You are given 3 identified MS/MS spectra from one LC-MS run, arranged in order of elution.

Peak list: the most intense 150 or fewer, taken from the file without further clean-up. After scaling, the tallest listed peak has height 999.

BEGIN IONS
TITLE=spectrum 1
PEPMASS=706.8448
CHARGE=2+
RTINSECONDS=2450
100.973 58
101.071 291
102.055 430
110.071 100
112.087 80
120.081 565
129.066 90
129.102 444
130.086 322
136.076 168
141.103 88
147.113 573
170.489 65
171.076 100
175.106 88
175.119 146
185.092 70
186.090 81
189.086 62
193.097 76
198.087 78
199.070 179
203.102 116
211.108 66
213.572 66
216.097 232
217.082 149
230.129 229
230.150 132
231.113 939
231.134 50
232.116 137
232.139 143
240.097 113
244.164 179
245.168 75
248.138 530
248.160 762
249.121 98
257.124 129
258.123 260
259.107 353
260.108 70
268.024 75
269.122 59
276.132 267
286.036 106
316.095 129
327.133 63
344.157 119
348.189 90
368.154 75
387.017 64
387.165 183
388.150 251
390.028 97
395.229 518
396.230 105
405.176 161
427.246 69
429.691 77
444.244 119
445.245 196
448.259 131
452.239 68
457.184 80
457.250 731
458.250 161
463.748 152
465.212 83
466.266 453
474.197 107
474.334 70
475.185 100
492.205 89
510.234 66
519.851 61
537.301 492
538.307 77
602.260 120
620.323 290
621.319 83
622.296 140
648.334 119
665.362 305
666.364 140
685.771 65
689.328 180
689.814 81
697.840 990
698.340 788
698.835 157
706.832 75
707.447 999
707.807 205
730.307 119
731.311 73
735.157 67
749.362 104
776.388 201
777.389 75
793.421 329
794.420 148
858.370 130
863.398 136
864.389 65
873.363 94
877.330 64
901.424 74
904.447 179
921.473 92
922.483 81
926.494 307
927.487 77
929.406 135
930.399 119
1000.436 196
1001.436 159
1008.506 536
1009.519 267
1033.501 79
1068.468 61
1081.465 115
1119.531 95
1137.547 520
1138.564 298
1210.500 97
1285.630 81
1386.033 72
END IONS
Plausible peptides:
* QFESQQQAAFTK (99%)
Fragment assignments: [(101.071, "a_1"), (102.055, "immonium E"), (120.081, "immonium F"), (129.102, "y_1-H2O"), (130.086, "y_1-NH3"), (147.113, "y_1"), (189.086, "internal-ES-CO"), (198.087, "internal-SQ-H2O"), (199.070, "internal-ES-H2O"), (216.097, "internal-SQ"), (217.082, "internal-ES"), (230.150, "y_2-H2O"), (231.113, "internal-FT-H2O"), (232.116, "internal-FT-H2O 13C"), (248.138, "a_2"), (248.160, "y_2"), (249.121, "internal-FT"), (257.124, "internal-QQ"), (258.123, "b_2-H2O"), (259.107, "b_2-NH3"), (260.108, "b_2-NH3 13C"), (276.132, "b_2"), (344.157, "internal-SQQ"), (387.165, "b_3-H2O"), (388.150, "b_3-NH3"), (395.229, "y_3"), (396.230, "y_3 13C"), (405.176, "b_3"), (448.259, "y_4-H2O"), (452.239, "y_8-H2O^2+"), (466.266, "y_4"), (474.197, "b_4-H2O"), (475.185, "b_4-NH3"), (492.205, "b_4"), (537.301, "y_5"), (538.307, "y_5 13C"), (602.260, "b_5-H2O"), (648.334, "y_6-NH3"), (665.362, "y_6"), (666.364, "y_6 13C"), (697.840, "prec-H2O^2+"), (698.340, "prec-H2O^2+ 13C"), (698.835, "prec-H2O^2+ 13C2"), (730.307, "b_6-H2O"), (731.311, "b_6-H2O 13C"), (776.388, "y_7-NH3"), (777.389, "y_7-NH3 13C"), (793.421, "y_7"), (794.420, "y_7 13C"), (858.370, "b_7-H2O"), (904.447, "y_8-NH3"), (921.473, "y_8"), (922.483, "y_8 13C"), (929.406, "b_8-H2O"), (1000.436, "b_9-H2O"), (1001.436, "b_9-H2O 13C"), (1008.506, "y_9"), (1119.531, "y_10-H2O"), (1137.547, "y_10")]

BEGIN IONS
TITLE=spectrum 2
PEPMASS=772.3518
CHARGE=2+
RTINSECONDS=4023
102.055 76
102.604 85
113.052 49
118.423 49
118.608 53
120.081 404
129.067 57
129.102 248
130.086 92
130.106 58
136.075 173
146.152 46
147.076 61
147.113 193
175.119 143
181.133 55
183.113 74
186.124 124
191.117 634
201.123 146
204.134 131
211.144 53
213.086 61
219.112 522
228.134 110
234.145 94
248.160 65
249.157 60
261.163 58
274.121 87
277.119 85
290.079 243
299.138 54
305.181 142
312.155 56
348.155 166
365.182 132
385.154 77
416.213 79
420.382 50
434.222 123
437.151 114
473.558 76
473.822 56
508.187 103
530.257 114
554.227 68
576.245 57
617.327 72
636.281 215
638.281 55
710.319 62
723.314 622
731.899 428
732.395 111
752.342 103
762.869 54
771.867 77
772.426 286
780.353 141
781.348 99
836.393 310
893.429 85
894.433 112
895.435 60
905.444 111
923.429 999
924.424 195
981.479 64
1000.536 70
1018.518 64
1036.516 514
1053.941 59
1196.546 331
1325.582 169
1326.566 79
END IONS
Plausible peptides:
* AFEC[+57.0215]LSLSSDETGK (99%)
Fragment assignments: [(102.055, "immonium E"), (120.081, "immonium F"), (129.102, "y_1-H2O"), (130.086, "y_1-NH3"), (130.106, "y_1-H2O 13C"), (147.113, "y_1"), (183.113, "internal-LS-H2O"), (186.124, "y_2-H2O"), (191.117, "a_2"), (201.123, "internal-LS"), (204.134, "y_2"), (219.112, "b_2"), (274.121, "internal-C[+57.0215]L"), (277.119, "internal-FE"), (290.079, "internal-EC[+57.0215]"), (305.181, "y_3"), (348.155, "b_3"), (416.213, "y_4-H2O"), (434.222, "y_4"), (437.151, "internal-FEC[+57.0215]"), (508.187, "b_4"), (636.281, "y_6"), (723.314, "y_7"), (836.393, "y_8"), (923.429, "y_9"), (924.424, "y_9 13C"), (1018.518, "y_10-H2O"), (1036.516, "y_10"), (1196.546, "y_11"), (1325.582, "y_12")]

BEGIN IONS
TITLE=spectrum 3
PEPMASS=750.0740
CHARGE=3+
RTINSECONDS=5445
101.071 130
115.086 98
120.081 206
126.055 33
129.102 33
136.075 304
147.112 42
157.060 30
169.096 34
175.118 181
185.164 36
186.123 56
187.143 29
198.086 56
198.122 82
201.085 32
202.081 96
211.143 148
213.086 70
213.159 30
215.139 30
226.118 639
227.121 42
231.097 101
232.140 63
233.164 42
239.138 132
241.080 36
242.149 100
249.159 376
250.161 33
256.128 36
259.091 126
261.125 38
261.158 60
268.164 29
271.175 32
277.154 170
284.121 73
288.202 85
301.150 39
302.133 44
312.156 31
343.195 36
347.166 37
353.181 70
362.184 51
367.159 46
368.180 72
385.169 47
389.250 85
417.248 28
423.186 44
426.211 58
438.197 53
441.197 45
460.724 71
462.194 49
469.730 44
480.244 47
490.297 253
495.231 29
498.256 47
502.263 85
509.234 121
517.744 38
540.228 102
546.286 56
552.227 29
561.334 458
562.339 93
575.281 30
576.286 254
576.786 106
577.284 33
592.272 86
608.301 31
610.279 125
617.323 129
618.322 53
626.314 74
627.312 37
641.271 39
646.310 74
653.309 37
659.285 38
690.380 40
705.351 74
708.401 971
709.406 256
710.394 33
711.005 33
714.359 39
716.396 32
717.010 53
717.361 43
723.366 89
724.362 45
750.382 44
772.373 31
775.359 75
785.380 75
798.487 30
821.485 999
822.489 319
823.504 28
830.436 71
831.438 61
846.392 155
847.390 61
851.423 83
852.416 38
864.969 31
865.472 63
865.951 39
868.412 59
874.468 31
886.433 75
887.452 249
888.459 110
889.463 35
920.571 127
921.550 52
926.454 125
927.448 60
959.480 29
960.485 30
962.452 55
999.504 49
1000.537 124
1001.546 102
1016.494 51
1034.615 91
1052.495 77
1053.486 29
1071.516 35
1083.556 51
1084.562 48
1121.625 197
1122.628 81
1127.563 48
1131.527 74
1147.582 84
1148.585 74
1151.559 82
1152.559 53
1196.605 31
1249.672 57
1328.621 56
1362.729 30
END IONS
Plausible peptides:
* LYPQPDATLQSNVLFATTLR (99%)
Fragment assignments: [(101.071, "immonium Q"), (120.081, "immonium F"), (136.075, "immonium Y"), (175.118, "y_1"), (185.164, "internal-VL-CO"), (186.123, "y_3-H2O^2+"), (187.143, "internal-TL-CO"), (198.122, "internal-PQ-CO"), (202.081, "internal-SN"), (213.086, "internal-PD"), (213.159, "internal-VL"), (215.139, "internal-TL"), (226.118, "internal-PQ"), (227.121, "internal-PQ 13C"), (233.164, "internal-LF-CO"), (242.149, "internal-LQ"), (249.159, "a_2"), (250.161, "a_2 13C"), (261.158, "internal-LF"), (271.175, "y_2-NH3"), (277.154, "b_2"), (284.121, "internal-PDA"), (288.202, "y_2"), (301.150, "internal-SNV"), (343.195, "internal-TLQ"), (385.169, "internal-PDAT"), (389.250, "y_3"), (438.197, "internal-PQPD"), (490.297, "y_4"), (498.256, "internal-PDATL"), (502.263, "b_4"), (509.234, "internal-PQPDA"), (561.334, "y_5"), (562.339, "y_5 13C"), (610.279, "internal-PQPDAT"), (626.314, "internal-PDATLQ"), (627.312, "internal-PDATLQ 13C"), (708.401, "y_6"), (709.406, "y_6 13C"), (785.380, "b_7"), (821.485, "y_7"), (822.489, "y_7 13C"), (864.969, "y_16-H2O^2+"), (865.472, "y_16-H2O^2+ 13C"), (868.412, "b_8-H2O"), (886.433, "b_8"), (999.504, "b_9"), (1121.625, "y_10"), (1122.628, "y_10 13C"), (1127.563, "b_10"), (1196.605, "b_11-H2O"), (1249.672, "y_11")]
Probable second peptide in the scan: EEVTEAINTLM[+15.9949]IGNVAEELR/3 at m/z 749.71, with b_2 259.091, y_4 546.286, y_5 617.323, b_6 659.285, y_6 716.396, b_7 772.373, y_7 830.436, y_8 887.452, y_9 1000.537

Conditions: The analysed material came from Marchantia polymorpha. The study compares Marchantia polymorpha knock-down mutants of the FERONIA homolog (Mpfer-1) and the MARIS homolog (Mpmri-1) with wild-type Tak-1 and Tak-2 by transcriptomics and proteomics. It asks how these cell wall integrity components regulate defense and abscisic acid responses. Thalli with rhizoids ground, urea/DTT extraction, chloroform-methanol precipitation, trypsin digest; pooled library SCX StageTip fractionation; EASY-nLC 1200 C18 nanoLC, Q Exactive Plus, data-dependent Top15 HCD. The sample: run type: fraction series; material: thallus with rhizoids; pooled conditions: Tak-1, Tak-2, Mpfer-1, Mpmri-1; extract: strong cation exchange fractionation; fraction: SCX fraction 5. Proteolytic enzyme: trypsin. Instrument used: Q Exactive Plus. Fragmentation used: HCD.